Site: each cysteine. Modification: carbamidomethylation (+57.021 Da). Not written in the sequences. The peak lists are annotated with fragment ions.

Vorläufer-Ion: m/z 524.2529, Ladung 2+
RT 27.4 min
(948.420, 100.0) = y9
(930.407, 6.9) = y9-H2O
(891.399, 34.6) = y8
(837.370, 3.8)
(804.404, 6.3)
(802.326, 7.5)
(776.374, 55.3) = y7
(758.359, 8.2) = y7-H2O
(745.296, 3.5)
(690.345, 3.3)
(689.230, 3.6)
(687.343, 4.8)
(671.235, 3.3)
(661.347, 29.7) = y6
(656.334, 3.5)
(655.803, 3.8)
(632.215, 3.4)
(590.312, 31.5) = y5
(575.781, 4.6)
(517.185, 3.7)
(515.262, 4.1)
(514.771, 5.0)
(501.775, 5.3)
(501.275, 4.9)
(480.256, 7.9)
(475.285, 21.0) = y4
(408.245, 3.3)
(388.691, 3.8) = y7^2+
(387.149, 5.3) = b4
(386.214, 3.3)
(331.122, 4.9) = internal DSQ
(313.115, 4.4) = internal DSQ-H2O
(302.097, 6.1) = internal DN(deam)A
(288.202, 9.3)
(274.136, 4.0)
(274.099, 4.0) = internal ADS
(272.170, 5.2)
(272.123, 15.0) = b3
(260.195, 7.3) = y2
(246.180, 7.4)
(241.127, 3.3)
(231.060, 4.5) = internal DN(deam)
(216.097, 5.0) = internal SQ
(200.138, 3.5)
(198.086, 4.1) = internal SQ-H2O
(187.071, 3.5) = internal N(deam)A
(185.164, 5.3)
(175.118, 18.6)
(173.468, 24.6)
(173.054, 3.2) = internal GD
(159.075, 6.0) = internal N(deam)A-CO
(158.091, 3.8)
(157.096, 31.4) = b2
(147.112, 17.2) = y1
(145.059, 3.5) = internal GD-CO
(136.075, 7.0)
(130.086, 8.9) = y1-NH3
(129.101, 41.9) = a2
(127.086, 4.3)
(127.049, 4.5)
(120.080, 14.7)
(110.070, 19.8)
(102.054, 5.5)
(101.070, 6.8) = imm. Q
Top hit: VGDN(deam)ADSQIK (confidence 99%)
Formula: C42H70N12O19
Mass error: +3.1 ppm
Matched intensity: 67%
Observed mass: 1046.491 Da
Residues the ladder does not order: S7-Q8

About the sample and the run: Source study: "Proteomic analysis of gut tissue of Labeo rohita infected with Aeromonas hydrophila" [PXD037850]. In terms of species, the sample is from Labeo rohita. Sample conditions: material: intestine tissue; treatment: vehicle (PBS injection); time: 48 hours post infection. Protein digestion was performed with trypsin. The mass spectrometer used was Orbitrap Fusion, with HCD as the fragmentation method.